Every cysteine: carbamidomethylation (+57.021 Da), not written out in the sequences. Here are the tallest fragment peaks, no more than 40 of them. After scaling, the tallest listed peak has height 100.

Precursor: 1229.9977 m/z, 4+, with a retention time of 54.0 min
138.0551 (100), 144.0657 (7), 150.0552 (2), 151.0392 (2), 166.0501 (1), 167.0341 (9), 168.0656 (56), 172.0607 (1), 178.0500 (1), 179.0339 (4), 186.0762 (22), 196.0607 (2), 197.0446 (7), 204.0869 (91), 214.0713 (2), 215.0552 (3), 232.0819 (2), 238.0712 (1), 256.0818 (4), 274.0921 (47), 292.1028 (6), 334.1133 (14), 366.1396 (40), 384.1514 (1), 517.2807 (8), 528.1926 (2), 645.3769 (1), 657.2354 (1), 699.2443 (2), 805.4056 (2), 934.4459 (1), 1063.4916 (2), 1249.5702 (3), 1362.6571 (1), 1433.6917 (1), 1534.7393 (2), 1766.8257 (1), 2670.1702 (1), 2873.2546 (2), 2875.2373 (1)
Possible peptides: {"ESQGVCN[Glycan:HexNAc5Hex4NeuAc2]ETMTALWEECKPCLK isolated at M+1": "90%"}
PTMs: an N-glycan of composition HexNAc5Hex4NeuAc2 on N7
Intensity explained: 87%
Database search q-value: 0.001
Source protein: Clusterin (CLU, Q29482)
Species: Equus caballus
Precursor neutral mass: 4915.962 Da (M+1 peak)
Order taken from the database: E1-E8, T9-M10, P19-K22
Peaks accounted for: 138.06 = ox HexNAc fragment; 144.07 = ox HexNAc fragment; 168.07 = ox HexNAc-2H2O; 186.08 = ox HexNAc-H2O; 204.09 = ox HexNAc; 274.09 = ox NeuAc-H2O; 292.10 = ox NeuAc; 366.14 = ox HexHexNAc; 384.15 = b4-H2O; 517.28 = y4; 528.19 = ox Hex2HexNAc; 645.38 = y5; 657.24 = ox HexHexNAcNeuAc; 805.41 = y6; 934.45 = y7; 1063.49 = y8; 1249.57 = y9; 1362.66 = y10; 1433.69 = y11; 1534.74 = y12; 1766.83 = y14; 2670.17 = Y0; 2873.25 = Y1

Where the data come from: Source organism: Equus caballus. Recorded for this sample: material: synovial fluid; health: osteoarthritis; extract: ProteoMiner low-abundance protein enrichment, on-bead tryptic digest. The protease here was trypsin. Acquired on Q Exactive.